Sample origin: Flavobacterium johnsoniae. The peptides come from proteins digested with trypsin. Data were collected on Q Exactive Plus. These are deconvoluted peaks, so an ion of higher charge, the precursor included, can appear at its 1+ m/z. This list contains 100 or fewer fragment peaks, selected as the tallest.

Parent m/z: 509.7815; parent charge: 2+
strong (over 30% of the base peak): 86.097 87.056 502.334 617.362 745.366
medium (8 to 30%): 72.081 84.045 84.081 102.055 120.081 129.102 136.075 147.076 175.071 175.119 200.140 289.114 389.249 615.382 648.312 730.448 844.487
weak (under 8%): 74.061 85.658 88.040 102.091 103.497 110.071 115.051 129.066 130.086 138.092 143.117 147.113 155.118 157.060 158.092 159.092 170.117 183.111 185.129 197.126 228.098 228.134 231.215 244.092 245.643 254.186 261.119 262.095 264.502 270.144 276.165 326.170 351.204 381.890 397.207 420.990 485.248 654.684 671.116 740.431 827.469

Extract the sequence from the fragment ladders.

Neutral mass 1017.548 Da (precursor m/z 509.7815, 2+).

y ladder, read from the C-terminal end, beginning with water plus a proton (19.018):
y1 175.119: +156.101 = R
y2 276.165: +101.046 = T
y3 389.249: +113.084 = L/I
y4 502.334: +113.085 = L/I
y5 617.362: +115.028 = D
y6 730.448: +113.086 = L/I
y7 844.487: +114.039 = N
End of the y ladder to MH+: 174.07 = a mass that would fit S + S

The b ladder begins at 1.007 (a proton) and is read from the N-terminus:
b2 175.071: +174.064 = a mass that would fit S + S
b3 289.114: +114.043 = N

Together the steps give {174.064}NLDLLTR, with each open stretch written as its mass. I and L are not distinguished.

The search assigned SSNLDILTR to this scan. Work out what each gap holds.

Gap 174.064 -> SS (174.064)
Its calculated mass is 1017.545 Da, and the precursor gives 1017.548.

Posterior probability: 99%
Peak annotations: 86.097 = immonium L/I | 617.362 = y5 | 87.056 = immonium N | 502.334 = y4 | 844.487 = y7 | 147.076 = a2 | 730.448 = y6 | 389.249 = y3 | 175.119 = y1 | 200.140 = int(NL-CO) | 175.071 = b2 | 289.114 = b3 | 276.165 = y2 | 88.040 = immonium D | 228.134 = int(NL) | 74.061 = immonium T | 158.092 = y1-NH3 | 827.469 = y7-NH3 | 157.060 = b2-H2O | 261.119 = a3